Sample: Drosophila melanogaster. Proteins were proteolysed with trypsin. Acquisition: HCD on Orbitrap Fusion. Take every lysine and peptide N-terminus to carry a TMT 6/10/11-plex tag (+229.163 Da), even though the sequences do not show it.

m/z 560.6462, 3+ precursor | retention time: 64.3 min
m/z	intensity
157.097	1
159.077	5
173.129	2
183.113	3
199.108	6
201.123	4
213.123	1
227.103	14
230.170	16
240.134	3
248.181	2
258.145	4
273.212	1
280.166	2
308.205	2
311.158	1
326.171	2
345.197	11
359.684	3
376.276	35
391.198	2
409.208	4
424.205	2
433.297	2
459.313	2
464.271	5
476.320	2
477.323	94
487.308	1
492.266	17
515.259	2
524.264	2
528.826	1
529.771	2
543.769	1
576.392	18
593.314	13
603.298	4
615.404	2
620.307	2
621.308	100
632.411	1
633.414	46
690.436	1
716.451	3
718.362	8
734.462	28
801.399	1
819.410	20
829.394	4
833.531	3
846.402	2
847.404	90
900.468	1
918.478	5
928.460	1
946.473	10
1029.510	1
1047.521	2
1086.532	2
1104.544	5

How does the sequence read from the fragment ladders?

The precursor appears at m/z 560.6462 with charge 3+; its neutral mass is 1678.917 Da.

Take water plus a proton (19.018) as the start and read the y series from the C-terminus:
y1 376.276: +357.258 = K(+229.16)
y2 477.323: +101.047 = T
y3 576.392: +99.069 = V
y4 633.414: +57.022 = G
y5 734.462: +101.048 = T
y6 833.531: +99.069 = V
Whole peptide (MH+) minus the last y ion: 846.39 = an unassigned stretch

Series: b; read from: N-terminus; start: a proton (1.007):
b1 345.197: +344.190 = D with the terminal +229.16
b2 492.266: +147.069 = F
b3 621.308: +129.042 = E
b4 718.362: +97.054 = P
b5 847.404: +129.042 = E
b6 946.473: +99.069 = V
b7 1047.521: +101.048 = T
b8 1104.544: +57.023 = G
Gap from the last b ion to MH+ - H2O: 557.37 = an unassigned stretch

Match = DFEPEVTGVTK, mass (calc.) = 1678.918 Da.

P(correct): 99%
Ions assigned: b3+ (621.308), y2+ (477.323), b5+ (847.404), y4+ (633.414), y1+ (376.276), y5+ (734.462), a5+ (819.410), y3+ (576.392), b2+ (492.266), whole tag (230.170), internal EP (227.103), a3+ (593.314), b1+ (345.197), b6+ (946.473), b4+ (718.362), internal EP-CO (199.108), b8+ (1104.544), a6+ (918.478), a2+ (464.271), internal TG (159.077), internal VT (201.123), b3-H2O+ (603.298), b5-H2O+ (829.394), internal VTG (258.145), internal VT-H2O (183.113), y6+ (833.531), internal VTG-H2O (240.134), y5-H2O+ (716.451), internal VT-CO (173.129), y4-H2O++ (308.205), y2-H2O+ (459.313), y4-H2O+ (615.404), b7+ (1047.521), internal PEV (326.171), b8-H2O+ (1086.532), b7-H2O+ (1029.510), internal GV (157.097), b6-H2O+ (928.460)